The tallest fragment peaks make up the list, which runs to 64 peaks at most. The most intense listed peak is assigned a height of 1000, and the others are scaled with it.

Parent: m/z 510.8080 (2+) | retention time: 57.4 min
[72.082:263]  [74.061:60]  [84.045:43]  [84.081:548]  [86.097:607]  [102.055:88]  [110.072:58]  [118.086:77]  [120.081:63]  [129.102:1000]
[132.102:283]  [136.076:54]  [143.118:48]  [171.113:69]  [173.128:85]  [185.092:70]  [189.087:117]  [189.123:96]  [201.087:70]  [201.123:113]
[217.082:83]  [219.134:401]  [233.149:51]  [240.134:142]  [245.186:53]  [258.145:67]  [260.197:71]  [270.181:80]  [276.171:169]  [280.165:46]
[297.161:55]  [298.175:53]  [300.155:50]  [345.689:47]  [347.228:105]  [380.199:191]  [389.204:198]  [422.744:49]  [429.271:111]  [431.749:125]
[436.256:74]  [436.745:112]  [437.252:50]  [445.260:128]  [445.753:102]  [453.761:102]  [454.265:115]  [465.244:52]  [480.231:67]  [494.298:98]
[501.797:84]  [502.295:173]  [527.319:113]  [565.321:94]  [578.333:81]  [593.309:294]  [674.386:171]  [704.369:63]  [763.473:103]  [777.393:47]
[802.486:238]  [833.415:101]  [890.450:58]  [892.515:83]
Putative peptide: KEGIVFKSL - 99%
PTMs: none
Molecular formula: C48H81N11O13
Precursor mass error: -0.1 ppm
Intensity explained: 52%
Bond coverage: 6 of 8
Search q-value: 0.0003
Source protein: Protein mono-ADP-ribosyltransferase PARP4 (PARP4, Q9UKK3)
Residues: 1642-1650
Taxon: Homo sapiens
Residues whose order the peaks leave open: G3-V5
Annotated peaks:
mz,ion
72.082,immonium V
84.045,immonium E-H2O
84.081,immonium K-NH3
86.097,immonium L/I
102.055,immonium E
120.081,immonium F
132.102,y1
143.118,int(GI-CO)
171.113,int(GI)
201.123,y2-H2O
219.134,y2
240.134,b2-H2O
258.145,b2
270.181,int(GIV)
276.171,int(FK)
300.155,int(EGI)
347.228,y3
436.256,b8-H2O++
436.745,b8-NH3++
445.260,b8++
494.298,y4
502.295,prec-NH3++
527.319,b5
674.386,b6
763.473,y7
802.486,b7
892.515,y8

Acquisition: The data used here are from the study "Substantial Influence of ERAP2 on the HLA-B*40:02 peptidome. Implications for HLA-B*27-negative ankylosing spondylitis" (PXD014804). Taxon: Homo sapiens. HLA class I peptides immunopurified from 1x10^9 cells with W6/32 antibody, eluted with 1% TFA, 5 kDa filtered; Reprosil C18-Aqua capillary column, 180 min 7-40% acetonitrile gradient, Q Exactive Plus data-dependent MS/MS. Conditions of this sample: strain: HMy2.C1R transfected with HLA-B*40:02; material: B lymphoblastoid cells; extract: HLA class I-bound peptides (W6/32 immunoaffinity, acid elution). No protease was used to prepare these peptides. The method of fragmentation was HCD.